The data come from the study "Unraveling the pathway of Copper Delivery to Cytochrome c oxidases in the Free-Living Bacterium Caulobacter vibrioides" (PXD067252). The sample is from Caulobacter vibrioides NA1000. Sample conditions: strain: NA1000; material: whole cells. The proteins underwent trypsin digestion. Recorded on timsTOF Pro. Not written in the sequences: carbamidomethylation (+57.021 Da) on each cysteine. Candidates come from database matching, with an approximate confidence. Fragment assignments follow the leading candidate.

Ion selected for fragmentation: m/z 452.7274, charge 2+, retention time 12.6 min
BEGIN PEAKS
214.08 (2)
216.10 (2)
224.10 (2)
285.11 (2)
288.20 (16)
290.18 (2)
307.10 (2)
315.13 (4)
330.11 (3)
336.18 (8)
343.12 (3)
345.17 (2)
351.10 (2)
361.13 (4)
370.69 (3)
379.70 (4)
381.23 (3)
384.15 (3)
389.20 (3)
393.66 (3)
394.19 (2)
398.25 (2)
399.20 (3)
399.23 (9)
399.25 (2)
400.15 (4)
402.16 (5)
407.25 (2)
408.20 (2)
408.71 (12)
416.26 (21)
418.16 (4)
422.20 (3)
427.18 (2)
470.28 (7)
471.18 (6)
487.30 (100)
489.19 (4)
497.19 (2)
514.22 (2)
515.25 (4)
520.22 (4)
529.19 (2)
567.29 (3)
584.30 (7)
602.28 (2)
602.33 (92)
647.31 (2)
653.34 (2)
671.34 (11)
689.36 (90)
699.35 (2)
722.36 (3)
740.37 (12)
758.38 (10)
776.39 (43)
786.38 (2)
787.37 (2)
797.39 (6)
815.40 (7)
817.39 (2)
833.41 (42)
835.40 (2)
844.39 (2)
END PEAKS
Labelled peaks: {"b3": 216.10, "y2": 288.20, "DAQ internal": 315.13, "y6-18^2": 336.18, "y3-18": 398.25, "y3-17": 399.23, "SDAQ internal": 402.16, "y8-18^2": 408.20, "y3": 416.26, "b5": 418.16, "y4-17": 470.28, "y4": 487.30, "b6": 489.19, "y5": 602.33, "y6-18": 671.34, "y6": 689.36, "y7-18": 758.38, "y7": 776.39, "y8-18": 815.40, "y8": 833.41}
First choice: AGSSDAQIR (0.99)
Formula: C35H61N13O15; Matched intensity: 78%; Bonds covered: 7 of 8; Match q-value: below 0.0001; Source protein: Cytochrome c-type biogenesis protein (CCNA_02847, A0A0H3CAV2); Location: 74-82; Protein's organism: Caulobacter vibrioides; Observed mass: 903.440 Da